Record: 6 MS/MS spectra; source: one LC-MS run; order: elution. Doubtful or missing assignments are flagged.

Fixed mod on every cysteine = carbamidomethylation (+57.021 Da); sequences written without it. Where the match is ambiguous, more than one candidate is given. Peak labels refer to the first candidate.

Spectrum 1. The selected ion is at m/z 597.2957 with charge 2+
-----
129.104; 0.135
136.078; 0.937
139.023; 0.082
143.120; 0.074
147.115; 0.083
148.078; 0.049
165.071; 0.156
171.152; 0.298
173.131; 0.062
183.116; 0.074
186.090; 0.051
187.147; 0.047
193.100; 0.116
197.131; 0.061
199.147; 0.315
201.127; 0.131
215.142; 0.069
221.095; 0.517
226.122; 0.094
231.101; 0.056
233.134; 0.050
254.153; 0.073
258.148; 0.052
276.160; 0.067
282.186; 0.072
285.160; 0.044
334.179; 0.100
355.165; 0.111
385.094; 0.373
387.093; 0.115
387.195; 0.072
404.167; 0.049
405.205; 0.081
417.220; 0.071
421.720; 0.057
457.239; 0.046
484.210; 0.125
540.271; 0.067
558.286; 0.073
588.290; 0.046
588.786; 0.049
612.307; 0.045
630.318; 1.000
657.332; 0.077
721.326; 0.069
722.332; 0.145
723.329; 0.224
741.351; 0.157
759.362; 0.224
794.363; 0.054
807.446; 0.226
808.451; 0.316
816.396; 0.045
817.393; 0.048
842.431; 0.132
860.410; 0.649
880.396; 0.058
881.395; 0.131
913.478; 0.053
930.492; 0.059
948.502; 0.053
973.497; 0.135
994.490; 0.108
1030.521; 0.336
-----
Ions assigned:
147.115  y1+
276.160  y2+
405.205  y3+
630.318  y5+
759.362  y6+
860.410  y7+
973.497  y8+
1030.521  y9+
221.095  b2+
334.179  b3+
129.104  y1-H2O+
258.148  y2-H2O+
387.195  y3-H2O+
612.307  y5-H2O+
741.351  y6-H2O+
417.220  b4-H2O+
193.100  a2+
588.290  prec-H2O++
588.786  prec-NH3++
187.147  LT-CO internal
197.131  LT-H2O internal
215.142  LT internal
226.122  PQ internal
231.101  TE internal
355.165  EPQ internal
484.210  EPQE internal
136.078  immonium Y
Potential peptides:
- YGLTEPQEEK	99%
Formula: C52H80N12O20
Bonds covered: 8 of 9
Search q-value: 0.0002
Source protein: Z1 domain-containing protein (MX635_10170, A0AAW8RBB1)
Location: 769-778

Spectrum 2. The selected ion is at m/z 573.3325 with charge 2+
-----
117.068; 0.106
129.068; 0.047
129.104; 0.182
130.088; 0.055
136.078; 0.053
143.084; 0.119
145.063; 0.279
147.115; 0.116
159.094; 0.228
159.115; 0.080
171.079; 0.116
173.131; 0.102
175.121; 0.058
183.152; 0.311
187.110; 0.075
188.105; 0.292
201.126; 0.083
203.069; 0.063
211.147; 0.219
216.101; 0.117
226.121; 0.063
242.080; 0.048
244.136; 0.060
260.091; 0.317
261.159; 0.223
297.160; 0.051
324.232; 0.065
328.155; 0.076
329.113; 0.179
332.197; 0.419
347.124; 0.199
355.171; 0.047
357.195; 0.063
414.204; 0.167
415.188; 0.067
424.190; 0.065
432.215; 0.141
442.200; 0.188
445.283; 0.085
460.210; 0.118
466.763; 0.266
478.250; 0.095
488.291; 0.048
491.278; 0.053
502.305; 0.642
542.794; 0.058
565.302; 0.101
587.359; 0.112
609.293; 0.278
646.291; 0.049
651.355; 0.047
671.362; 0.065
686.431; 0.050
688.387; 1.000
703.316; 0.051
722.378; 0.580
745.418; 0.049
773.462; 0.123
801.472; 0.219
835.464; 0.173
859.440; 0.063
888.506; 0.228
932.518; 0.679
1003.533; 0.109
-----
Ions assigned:
147.115  y1+
488.291  y6+
587.359  y7+
686.431  y8+
773.462  y9+
187.110  b2+
129.104  y1-H2O+
130.088  y1-NH3+
201.126  y2-NH3+
159.115  a2+
159.094  immonium W
Potential peptides:
- VSWSVVAAAGAK	90%
Formula: C52H84N14O15
Bonds covered: 6 of 11
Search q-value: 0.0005
Likely co-fragmented peptide: SGDSLWGIANK (2+, m/z 574.30): b2+ 145.063, b3+ 260.091, y2+ 261.159, y3+ 332.197, b4+ 347.124, y4+ 445.283, b5+ 460.210, y5+ 502.305, b6+ 646.291, y6+ 688.387, b7+ 703.316, y7+ 801.472, y8+ 888.506, y9+ 1003.533

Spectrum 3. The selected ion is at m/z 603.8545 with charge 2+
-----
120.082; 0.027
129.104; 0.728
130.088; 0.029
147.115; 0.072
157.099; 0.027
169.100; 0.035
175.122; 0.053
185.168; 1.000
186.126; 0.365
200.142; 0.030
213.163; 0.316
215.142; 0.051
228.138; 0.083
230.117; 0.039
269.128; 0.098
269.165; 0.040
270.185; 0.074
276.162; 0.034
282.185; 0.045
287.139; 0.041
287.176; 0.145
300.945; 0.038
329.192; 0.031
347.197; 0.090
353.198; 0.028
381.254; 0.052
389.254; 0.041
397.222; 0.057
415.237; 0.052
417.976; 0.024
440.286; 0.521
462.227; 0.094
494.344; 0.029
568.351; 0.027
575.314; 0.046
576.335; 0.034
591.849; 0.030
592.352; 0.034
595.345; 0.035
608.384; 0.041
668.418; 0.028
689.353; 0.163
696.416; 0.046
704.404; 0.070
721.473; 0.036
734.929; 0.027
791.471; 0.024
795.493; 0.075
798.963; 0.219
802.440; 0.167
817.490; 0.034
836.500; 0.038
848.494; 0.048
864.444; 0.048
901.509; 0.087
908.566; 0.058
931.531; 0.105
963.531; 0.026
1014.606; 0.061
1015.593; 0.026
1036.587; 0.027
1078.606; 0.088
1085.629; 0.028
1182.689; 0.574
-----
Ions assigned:
175.122  y1+
389.254  y3+
704.404  y6+
817.490  y7+
931.531  y8+
1078.606  y9+
595.345  prec-NH3++
120.082  immonium F
Potential peptides:
- KFNISIDTLR	45%
- KFNLSIDTLR	45%
I/L variants: identical fragment masses.
Likely co-fragmented peptide: IVGATGKPALVLNIDAEK (3+, m/z 603.70): y1+ 147.115, b2+ 213.163, b3+ 270.185, y3+ 347.197, y4+ 462.227, y5+ 575.314, y6+ 689.353, y7+ 802.440, y8+ 901.509, b10+ 908.566, y10+ 1085.629, y11+ 1182.689

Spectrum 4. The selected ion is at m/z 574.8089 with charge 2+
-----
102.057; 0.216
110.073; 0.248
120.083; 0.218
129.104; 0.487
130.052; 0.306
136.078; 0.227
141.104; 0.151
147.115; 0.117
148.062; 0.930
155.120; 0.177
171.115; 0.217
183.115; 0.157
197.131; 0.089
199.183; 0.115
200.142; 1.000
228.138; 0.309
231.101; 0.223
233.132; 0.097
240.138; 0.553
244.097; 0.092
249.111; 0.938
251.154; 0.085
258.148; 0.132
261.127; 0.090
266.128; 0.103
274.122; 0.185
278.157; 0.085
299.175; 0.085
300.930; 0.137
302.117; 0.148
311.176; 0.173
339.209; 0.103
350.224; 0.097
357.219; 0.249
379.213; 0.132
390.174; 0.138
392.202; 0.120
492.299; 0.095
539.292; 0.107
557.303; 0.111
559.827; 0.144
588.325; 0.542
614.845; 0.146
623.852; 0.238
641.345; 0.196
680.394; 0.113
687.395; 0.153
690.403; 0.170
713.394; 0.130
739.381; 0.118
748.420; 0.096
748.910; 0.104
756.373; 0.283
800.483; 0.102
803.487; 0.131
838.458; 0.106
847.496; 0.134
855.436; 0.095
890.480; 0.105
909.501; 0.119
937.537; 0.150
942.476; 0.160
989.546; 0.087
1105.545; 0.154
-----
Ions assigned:
147.115  y1+
748.420  y7+
847.496  y8+
302.117  b2+
274.122  a2+
Potential peptides:
- DWVNLVSTSK	90%
Formula: C51H81N13O17
Bonds covered: 3 of 9
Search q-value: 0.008

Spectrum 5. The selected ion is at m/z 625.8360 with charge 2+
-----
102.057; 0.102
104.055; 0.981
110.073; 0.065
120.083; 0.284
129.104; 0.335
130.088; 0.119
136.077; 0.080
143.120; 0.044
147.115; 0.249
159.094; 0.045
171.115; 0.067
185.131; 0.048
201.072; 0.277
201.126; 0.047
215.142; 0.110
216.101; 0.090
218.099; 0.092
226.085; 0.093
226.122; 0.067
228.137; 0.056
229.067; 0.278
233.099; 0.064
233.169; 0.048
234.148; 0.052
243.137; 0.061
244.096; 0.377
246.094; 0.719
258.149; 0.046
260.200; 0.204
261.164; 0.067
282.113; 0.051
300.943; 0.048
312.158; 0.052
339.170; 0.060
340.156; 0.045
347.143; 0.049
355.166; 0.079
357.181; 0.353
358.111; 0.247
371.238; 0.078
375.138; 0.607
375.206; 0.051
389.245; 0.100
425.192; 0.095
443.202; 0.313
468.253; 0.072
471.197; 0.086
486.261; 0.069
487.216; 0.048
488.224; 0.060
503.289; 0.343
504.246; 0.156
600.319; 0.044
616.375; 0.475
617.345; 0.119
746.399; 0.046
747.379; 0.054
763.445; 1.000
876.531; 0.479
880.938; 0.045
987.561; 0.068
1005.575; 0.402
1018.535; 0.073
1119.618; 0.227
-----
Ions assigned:
147.115  y1+
260.200  y2+
389.245  y3+
503.289  y4+
616.375  y5+
763.445  y6+
876.531  y7+
1005.575  y8+
1119.618  y9+
246.094  b2+
375.138  b3+
488.224  b4+
129.104  y1-H2O+
130.088  y1-NH3+
371.238  y3-H2O+
486.261  y4-NH3+
987.561  y8-H2O+
229.067  b2-NH3+
358.111  b3-NH3+
471.197  b4-NH3+
218.099  a2+
347.143  a3+
215.142  EL-CO internal
216.101  NE-CO internal
226.085  NE-H2O internal
228.137  LN internal
233.169  LF-CO internal
243.137  EL internal
244.096  NE internal
261.164  LF internal
339.170  NEL-H2O internal
357.181  NEL internal
375.206  FLN internal
102.057  immonium E
104.055  immonium M
120.083  immonium F
Potential peptides:
- MNELFLNELK	99%
Formula: C56H91N13O17S
Bonds covered: 9 of 9
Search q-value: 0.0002
Source protein: Ribonuclease 3 (rnc, A0A2R8A0L4)
Location: 1-10

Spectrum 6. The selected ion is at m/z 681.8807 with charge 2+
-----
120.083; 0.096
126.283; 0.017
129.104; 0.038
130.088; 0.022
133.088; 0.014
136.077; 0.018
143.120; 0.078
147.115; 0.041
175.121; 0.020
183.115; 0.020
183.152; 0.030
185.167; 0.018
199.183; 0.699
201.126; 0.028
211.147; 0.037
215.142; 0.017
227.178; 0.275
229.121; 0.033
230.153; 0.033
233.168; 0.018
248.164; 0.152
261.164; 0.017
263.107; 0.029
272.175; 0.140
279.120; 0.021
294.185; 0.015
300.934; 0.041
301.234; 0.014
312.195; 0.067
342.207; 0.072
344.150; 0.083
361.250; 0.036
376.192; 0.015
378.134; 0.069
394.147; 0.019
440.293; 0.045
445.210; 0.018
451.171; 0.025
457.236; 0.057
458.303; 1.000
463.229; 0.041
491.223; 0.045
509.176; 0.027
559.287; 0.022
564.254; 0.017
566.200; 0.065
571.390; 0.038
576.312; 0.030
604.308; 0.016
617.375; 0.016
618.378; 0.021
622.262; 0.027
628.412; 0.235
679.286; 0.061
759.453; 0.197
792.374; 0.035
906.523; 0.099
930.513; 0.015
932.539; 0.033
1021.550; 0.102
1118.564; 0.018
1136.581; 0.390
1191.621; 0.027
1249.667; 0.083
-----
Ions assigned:
147.115  y1+
248.164  y2+
361.250  y3+
458.303  y4+
571.390  y5+
628.412  y6+
759.453  y7+
906.523  y8+
1021.550  y9+
1136.581  y10+
1249.667  y11+
227.178  b2+
342.207  b3+
457.236  b4+
604.308  b5+
792.374  b7+
129.104  y1-H2O+
130.088  y1-NH3+
230.153  y2-H2O+
440.293  y4-H2O+
1118.564  y10-H2O+
199.183  a2+
576.312  a5+
183.152  IP-CO internal
201.126  LD-CO internal
211.147  IP internal
215.142  LT internal
229.121  LD internal
263.107  DF internal
279.120  FM internal
294.185  PLT-H2O internal
312.195  PLT internal
344.150  LDD internal
378.134  DDF internal
394.147  DFM internal
451.171  DFMG internal
491.223  LDDF internal
509.176  DDFM internal
120.083  immonium F
Potential peptides:
- ILDDFMGIPLTK	99%
Formula: C63H103N13O18S
Bonds covered: 11 of 11
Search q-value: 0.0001
Source protein: Bacterial membrane protein YfhO (CKN69_00060, A0A7Z8D0X4)
Location: 780-791

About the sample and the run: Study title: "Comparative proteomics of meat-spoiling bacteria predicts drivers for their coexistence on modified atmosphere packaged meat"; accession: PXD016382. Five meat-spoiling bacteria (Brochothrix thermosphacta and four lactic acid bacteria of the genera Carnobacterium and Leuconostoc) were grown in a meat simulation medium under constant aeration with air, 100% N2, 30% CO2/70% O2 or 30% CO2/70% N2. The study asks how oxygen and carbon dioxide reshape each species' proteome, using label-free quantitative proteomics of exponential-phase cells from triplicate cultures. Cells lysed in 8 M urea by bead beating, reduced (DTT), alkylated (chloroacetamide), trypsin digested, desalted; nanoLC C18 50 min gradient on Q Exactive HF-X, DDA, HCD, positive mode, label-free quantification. Conditions of this sample: material: bacterial cells; medium: meat simulation medium; time: exponential growth phase. Proteolysis was carried out with trypsin. Fragmentation by HCD; spectra measured on Q Exactive HF-X.